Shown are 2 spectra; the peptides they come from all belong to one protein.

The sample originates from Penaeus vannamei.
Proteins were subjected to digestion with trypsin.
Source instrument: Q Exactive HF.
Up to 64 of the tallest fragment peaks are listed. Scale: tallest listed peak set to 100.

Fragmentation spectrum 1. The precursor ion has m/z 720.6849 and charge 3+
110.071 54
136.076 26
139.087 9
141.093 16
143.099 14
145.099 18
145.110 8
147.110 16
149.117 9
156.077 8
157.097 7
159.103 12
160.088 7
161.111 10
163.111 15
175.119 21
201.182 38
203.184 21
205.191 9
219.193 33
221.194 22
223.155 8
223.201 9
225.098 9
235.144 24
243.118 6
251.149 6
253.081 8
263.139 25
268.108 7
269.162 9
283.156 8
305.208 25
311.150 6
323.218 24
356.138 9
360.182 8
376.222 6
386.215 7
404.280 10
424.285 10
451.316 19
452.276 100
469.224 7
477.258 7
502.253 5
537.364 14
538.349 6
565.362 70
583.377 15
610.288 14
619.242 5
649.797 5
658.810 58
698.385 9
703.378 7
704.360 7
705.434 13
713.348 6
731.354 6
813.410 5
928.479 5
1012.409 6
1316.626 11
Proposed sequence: VYIMSHIPPGHDDC(cam)SK(itraq8) (prob. 99%)
Peaks accounted for: [(451.316, "y1"), (538.349, "y2"), (698.385, "y3"), (813.410, "y4"), (610.288, "y8^2"), (1316.626, "y9"), (658.810, "y9^2"), (263.139, "b2"), (376.222, "b3"), (731.354, "b6"), (713.348, "b6-H2O"), (235.144, "a2"), (356.138, "internal-MSH"), (469.224, "internal-IMSH"), (619.242, "internal-PPGHDD"), (110.071, "imm(H)"), (136.076, "imm(Y)")]

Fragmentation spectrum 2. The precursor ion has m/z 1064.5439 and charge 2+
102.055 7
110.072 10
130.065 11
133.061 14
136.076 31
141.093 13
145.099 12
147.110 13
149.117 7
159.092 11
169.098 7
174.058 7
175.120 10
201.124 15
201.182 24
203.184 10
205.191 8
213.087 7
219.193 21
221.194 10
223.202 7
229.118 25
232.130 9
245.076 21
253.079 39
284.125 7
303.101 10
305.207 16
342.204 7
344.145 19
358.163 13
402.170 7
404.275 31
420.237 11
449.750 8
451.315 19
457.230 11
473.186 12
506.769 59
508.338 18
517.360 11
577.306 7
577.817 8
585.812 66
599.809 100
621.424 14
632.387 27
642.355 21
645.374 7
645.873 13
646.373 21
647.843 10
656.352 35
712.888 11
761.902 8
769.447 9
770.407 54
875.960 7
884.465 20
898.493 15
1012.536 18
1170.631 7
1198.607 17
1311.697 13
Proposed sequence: (itraq8)-VLDHENWILDLDEVN (prob. 99%)
Peaks accounted for: [(133.061, "y1"), (232.130, "y2"), (404.275, "b1"), (517.360, "b2"), (632.387, "b3"), (769.447, "b4"), (898.493, "b5"), (1012.536, "b6"), (1198.607, "b7"), (599.809, "b7^2"), (1311.697, "b8"), (656.352, "b8^2"), (712.888, "b9^2"), (770.407, "b10^2"), (884.465, "b12^2"), (344.145, "y3-NH3"), (647.843, "b8-NH3^2"), (761.902, "b10-NH3^2"), (875.960, "b12-NH3^2"), (201.124, "internal-LD-CO"), (229.118, "internal-LD"), (245.076, "internal-DE"), (342.204, "internal-ILD"), (457.230, "internal-LDLD"), (473.186, "internal-DLDE"), (102.055, "imm(E)"), (110.072, "imm(H)"), (159.092, "imm(W)")]

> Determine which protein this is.
Sphingomyelin phosphodiesterase (C7M84_008784, A0A3R7PP68).

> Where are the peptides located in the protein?
VYIMSHIPPGHDDCSK (265-280), VLDHENWILDLDEVN (358-372).

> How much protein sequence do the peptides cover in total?
31 of its 462 residues (7%).